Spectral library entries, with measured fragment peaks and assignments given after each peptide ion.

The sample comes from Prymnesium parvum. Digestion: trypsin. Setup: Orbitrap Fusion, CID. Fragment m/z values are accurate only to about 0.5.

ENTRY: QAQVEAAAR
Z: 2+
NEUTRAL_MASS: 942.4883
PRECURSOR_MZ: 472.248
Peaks
Peak: 158.08 / 6 y1-17
Peak: 175.09 / 14 y1
Peak: 183.17 / 4 b2-17
Peak: 200.06 / 8 b2
Peak: 218.07 / 3
Peak: 246.22 / 9 y2
Peak: 260.18 / 8
Peak: 271.17 / 4
Peak: 311.17 / 11 b3-17
Peak: 317.27 / 7 y3
Peak: 328.07 / 5 b3
Peak: 382.14 / 5
Peak: 386.24 / 4
Peak: 388.27 / 13 y4
Peak: 399.21 / 4
Peak: 400.28 / 5
Peak: 410.20 / 16 b4-17
Peak: 412.25 / 5
Peak: 428.23 / 5
Peak: 454.23 / 19
Peak: 455.27 / 10
Peak: 458.30 / 11
Peak: 462.89 / 13
Peak: 463.25 / 100 precursor-18^2+
Peak: 463.79 / 27
Peak: 465.85 / 4
Peak: 485.26 / 6
Peak: 517.25 / 21 y5
Peak: 539.27 / 7 b5-17
Peak: 610.39 / 4 b6-17
Peak: 616.43 / 11 y6
Peak: 655.24 / 6
Peak: 655.56 / 4
Peak: 681.28 / 4 b7-17
Peak: 726.49 / 6 y7-18
Peak: 743.42 / 10
Peak: 744.49 / 7
Peak: 768.42 / 13
Peak: 769.50 / 5
Peak: 786.39 / 4
P(correct): 99%

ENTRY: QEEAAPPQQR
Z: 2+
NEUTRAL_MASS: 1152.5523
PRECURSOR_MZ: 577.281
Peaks
Peak: 175.11 / 8 y1
Peak: 240.22 / 6 b2-18
Peak: 244.12 / 10
Peak: 245.00 / 9
Peak: 258.08 / 6 b2
Peak: 272.10 / 5
Peak: 289.13 / 15
Peak: 301.23 / 29
Peak: 303.24 / 7 y2
Peak: 312.03 / 5
Peak: 313.23 / 5
Peak: 330.11 / 7
Peak: 334.16 / 5
Peak: 335.17 / 7
Peak: 355.15 / 18
Peak: 373.14 / 6
Peak: 391.25 / 49
Peak: 413.18 / 6 y3-18
Peak: 431.28 / 9 y3
Peak: 434.34 / 10
Peak: 441.08 / 10 b4-17
Peak: 462.18 / 27
Peak: 488.17 / 16
Peak: 512.16 / 19 b5-17
Peak: 513.25 / 15
Peak: 529.23 / 18 b5
Peak: 532.37 / 5
Peak: 541.24 / 20
Peak: 546.84 / 5
Peak: 551.24 / 5
Peak: 558.63 / 9
Peak: 559.28 / 100
Peak: 560.24 / 22
Peak: 567.76 / 21
Peak: 568.26 / 43 precursor-18^2+
Peak: 625.37 / 59 y5
Peak: 696.47 / 6 y6
Peak: 737.33 / 7
Peak: 824.41 / 12
Peak: 896.42 / 5 y8
P(correct): 99%

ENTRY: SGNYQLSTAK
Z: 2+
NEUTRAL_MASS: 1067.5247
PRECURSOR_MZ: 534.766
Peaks
Peak: 185.18 / 15
Peak: 213.08 / 20
Peak: 218.14 / 9 y2
Peak: 221.05 / 16
Peak: 223.09 / 17
Peak: 259.09 / 10 b3
Peak: 262.09 / 9
Peak: 319.19 / 25 y3
Peak: 370.21 / 9
Peak: 371.10 / 19
Peak: 389.20 / 11 y4-17
Peak: 406.21 / 61 y4
Peak: 422.16 / 25 b4
Peak: 444.14 / 14
Peak: 445.03 / 18
Peak: 446.22 / 78
Peak: 462.71 / 10 y8^2+
Peak: 463.09 / 13
Peak: 471.26 / 18
Peak: 491.32 / 9 y9^2+
Peak: 516.13 / 9
Peak: 516.67 / 9
Peak: 517.19 / 52
Peak: 518.21 / 22
Peak: 519.29 / 51 y5
Peak: 520.25 / 12 y5 isotope
Peak: 525.75 / 71 precursor-18^2+
Peak: 526.33 / 100
Peak: 526.90 / 13
Peak: 646.23 / 15 b6-17
Peak: 647.38 / 51 y6
Peak: 648.39 / 10 y6 isotope
Peak: 663.32 / 17 b6
Peak: 740.29 / 9
Peak: 769.27 / 10
Peak: 810.44 / 33 y7
Peak: 811.43 / 10 y7 isotope
Peak: 855.35 / 20
Peak: 856.43 / 61
Peak: 857.42 / 16
P(correct): 99%

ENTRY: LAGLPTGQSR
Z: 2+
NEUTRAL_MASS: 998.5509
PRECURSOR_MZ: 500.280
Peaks
Peak: 157.16 / 2
Peak: 171.15 / 3
Peak: 175.17 / 2 y1
Peak: 185.18 / 7 b2
Peak: 191.10 / 2
Peak: 197.09 / 2
Peak: 242.20 / 23 b3
Peak: 243.12 / 2
Peak: 253.29 / 2
Peak: 262.20 / 1 y2
Peak: 284.24 / 2
Peak: 288.22 / 2
Peak: 323.18 / 2 y6^2+
Peak: 323.67 / 2
Peak: 326.78 / 2
Peak: 327.28 / 40 a4
Peak: 328.23 / 8
Peak: 345.18 / 2
Peak: 354.64 / 2
Peak: 355.20 / 51 b4
Peak: 356.19 / 8 b4 isotope
Peak: 380.18 / 6
Peak: 408.54 / 2
Peak: 415.71 / 4
Peak: 443.82 / 2 y9^2+
Peak: 488.43 / 2
Peak: 491.22 / 9 precursor-18^2+
Peak: 491.70 / 13
Peak: 492.30 / 3
Peak: 494.73 / 2
Peak: 495.34 / 2
Peak: 645.37 / 100 y6
Peak: 646.36 / 35 y6 isotope
Peak: 662.39 / 2
Peak: 759.37 / 12
Peak: 781.45 / 5
Peak: 782.42 / 3
Peak: 815.39 / 8 y8
Peak: 816.44 / 5 y8 isotope
Peak: 830.42 / 2
P(correct): 99%